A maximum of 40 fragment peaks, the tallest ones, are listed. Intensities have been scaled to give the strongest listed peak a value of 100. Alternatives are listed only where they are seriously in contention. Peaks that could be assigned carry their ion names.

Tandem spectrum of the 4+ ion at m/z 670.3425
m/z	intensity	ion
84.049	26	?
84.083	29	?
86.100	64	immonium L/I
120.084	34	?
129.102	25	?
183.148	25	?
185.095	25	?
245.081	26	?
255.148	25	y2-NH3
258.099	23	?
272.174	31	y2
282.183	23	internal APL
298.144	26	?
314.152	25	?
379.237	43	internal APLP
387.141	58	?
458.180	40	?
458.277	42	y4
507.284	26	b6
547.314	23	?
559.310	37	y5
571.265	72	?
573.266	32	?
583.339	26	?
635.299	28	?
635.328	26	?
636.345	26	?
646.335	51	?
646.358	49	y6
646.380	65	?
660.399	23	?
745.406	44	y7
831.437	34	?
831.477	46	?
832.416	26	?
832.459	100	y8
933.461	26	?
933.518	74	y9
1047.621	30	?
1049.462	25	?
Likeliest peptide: GAPLPAPALEEDDEVQITSVSTSVPR
P(correct): 90%
PTMs: none; Formula: C115H188N30O43; Error: -1.4 ppm; Explained intensity: 38%; From protein: REST corepressor 2 (RCOR2, Q8IZ40); Residues: 406-431; Taxon: Homo sapiens; Observed mass: 2677.341 Da

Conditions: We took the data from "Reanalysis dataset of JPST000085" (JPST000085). Sample source (organism): Homo sapiens. Cleavage enzyme: trypsin. Measurements were performed with TripleTOF 5600 as the instrument.